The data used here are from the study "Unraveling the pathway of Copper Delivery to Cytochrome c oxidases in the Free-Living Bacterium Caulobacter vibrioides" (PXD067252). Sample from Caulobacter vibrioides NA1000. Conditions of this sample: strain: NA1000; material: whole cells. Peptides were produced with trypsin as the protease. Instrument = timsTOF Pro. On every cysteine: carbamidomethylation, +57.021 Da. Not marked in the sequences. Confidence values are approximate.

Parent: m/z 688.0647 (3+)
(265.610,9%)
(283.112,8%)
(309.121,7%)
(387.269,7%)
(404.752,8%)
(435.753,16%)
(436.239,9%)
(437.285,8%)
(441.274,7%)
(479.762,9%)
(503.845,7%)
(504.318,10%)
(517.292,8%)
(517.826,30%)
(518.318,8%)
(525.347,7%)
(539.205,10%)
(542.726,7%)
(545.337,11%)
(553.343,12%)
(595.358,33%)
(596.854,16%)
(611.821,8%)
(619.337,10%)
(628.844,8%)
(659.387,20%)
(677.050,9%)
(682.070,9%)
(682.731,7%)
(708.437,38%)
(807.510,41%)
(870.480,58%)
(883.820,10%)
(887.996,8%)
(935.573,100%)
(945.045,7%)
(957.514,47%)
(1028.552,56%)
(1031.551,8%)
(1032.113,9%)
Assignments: 387.269 is y3; 659.387 is y6; 870.480 is y8; 957.514 is y9; 1028.552 is y10; 595.358 is b5; 708.437 is b6; 807.510 is b7; 935.573 is b8; 517.826 is b9^2; 553.343 is b10^2; 596.854 is b11^2; 619.337 is y12-H2O^2; 682.070 is p-H2O^3
Assignment: VRPLELVQVASPNSGQIVR
Reliability: near certain
Lower-ranked matches: -
Chemical formula: C90H156N28O27
Mass error: +1.4 ppm
Explained intensity: 68%
Bond coverage: 9 of 18
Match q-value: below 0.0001
Species: Caulobacter vibrioides